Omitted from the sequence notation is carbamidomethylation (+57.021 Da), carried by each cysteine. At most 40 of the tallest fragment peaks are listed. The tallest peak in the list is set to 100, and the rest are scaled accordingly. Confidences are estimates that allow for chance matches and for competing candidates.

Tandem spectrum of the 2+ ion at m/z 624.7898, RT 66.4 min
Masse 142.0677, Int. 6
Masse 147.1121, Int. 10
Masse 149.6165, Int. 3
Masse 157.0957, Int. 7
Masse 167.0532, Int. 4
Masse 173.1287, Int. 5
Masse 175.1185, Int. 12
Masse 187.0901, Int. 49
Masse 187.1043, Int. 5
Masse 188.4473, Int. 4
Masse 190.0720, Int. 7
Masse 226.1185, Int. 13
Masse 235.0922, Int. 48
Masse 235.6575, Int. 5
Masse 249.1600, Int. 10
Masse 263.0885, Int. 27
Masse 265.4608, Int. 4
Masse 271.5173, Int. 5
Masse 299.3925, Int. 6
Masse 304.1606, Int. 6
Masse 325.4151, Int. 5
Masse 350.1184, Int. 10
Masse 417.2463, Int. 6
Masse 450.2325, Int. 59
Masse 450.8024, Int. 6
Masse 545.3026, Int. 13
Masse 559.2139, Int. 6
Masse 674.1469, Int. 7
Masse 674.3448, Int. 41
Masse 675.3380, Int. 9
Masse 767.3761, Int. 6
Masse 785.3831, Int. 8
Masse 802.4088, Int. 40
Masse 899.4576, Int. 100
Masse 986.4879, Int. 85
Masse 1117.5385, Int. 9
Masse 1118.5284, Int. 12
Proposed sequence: MMSPQEQLER
Match confidence: 99%
Modified residues: none; Calculated mass: 1247.5638 Da; Matched intensity: 72%; Backbone bonds with an ion: 9 of 9; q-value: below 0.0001; Protein match: Tyrosine--tRNA ligase (tyrS, Q6MNQ2); Protein positions: 1-10; Organism: Bdellovibrio bacteriovorus; Order not shown by the fragments: none
Identified fragments: 175.12: y1, 226.12: int(PQ), 235.09: a2, 263.09: b2, 304.16: y2, 350.12: b3, 417.25: y3, 450.23: y7^2, 545.30: y4, 674.34: y5, 785.38: y6-NH3, 802.41: y6, 899.46: y7, 986.49: y8, 1117.54: y9

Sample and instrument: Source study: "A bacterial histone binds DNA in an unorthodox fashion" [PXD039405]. Conditions of this sample: organism: Bdellovibrio bacteriovorus; material: cells; extract: whole cell extract; method: Q Exactive, HCD, 120 min gradient. Digestion: trypsin. Fragment ions were generated by HCD.